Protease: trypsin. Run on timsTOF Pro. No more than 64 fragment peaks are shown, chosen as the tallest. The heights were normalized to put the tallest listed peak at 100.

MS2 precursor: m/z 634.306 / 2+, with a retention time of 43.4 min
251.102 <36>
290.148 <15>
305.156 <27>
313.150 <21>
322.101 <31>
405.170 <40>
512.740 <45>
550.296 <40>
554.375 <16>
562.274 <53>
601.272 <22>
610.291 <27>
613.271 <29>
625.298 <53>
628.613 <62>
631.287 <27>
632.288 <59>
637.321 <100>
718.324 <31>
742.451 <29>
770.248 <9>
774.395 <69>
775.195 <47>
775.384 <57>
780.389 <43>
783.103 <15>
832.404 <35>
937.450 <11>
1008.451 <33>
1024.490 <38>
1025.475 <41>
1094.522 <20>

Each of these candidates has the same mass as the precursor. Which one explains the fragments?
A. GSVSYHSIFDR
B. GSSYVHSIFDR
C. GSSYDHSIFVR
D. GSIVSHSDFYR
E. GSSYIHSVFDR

A
Match counts for b and y ions: 10 for A, 7 for B, 1 for C, 1 for D and 2 for E.

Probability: 0.99
Fragment annotation: 290.15 y2; 550.30 y4; 637.32 y5; 774.40 y6; 937.45 y7; 1024.49 y8; 512.74 y8(2+); 562.27 y9(2+); 631.29 b6; 718.32 b7; 313.15 b4-18; 613.27 b6-18; 625.30 prec-18(2+); 251.10 internal SY